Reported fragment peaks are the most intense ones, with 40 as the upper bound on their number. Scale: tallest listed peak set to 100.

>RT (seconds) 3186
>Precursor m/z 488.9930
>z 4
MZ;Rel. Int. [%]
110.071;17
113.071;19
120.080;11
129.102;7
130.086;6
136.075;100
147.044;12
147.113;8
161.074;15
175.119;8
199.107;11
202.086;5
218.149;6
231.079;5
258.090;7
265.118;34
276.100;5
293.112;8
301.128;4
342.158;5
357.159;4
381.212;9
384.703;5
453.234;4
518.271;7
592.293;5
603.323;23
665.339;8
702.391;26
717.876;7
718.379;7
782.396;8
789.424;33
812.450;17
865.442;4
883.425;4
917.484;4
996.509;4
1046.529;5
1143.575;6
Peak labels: [(110.071, "Imm-H"), (120.080, "Imm-F"), (129.102, "y1-H2O"), (130.086, "y1-NH3"), (136.075, "Imm-Y"), (147.113, "y1"), (218.149, "y2"), (265.118, "a2"), (293.112, "b2"), (301.128, "internal HY"), (381.212, "y3"), (518.271, "y4"), (665.339, "y5"), (717.876, "y13^2"), (718.379, "y13^2+i"), (782.396, "y14^2")]
Leading candidate: YQ(+0.98)PEGGRDAISIFHYAK (99%)
Formula: C89H129N23O27; Error: +0.0 ppm; Cleavages seen: 8 of 16; From protein: Myelin protein P0 (MPZ, P25189); Position in protein: 68-84; Measured neutral mass: 1951.943 Da

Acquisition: The sample comes from Homo sapiens. The sample: clinical group: histologically normal; time: adult; material: spinal cord; extract: basic reversed-phase peptide fractionation; method: basic reversed-phase fractionation, LTQ Orbitrap Elite; fraction: 15. For digestion, trypsin was used. Peptide fragmentation: HCD.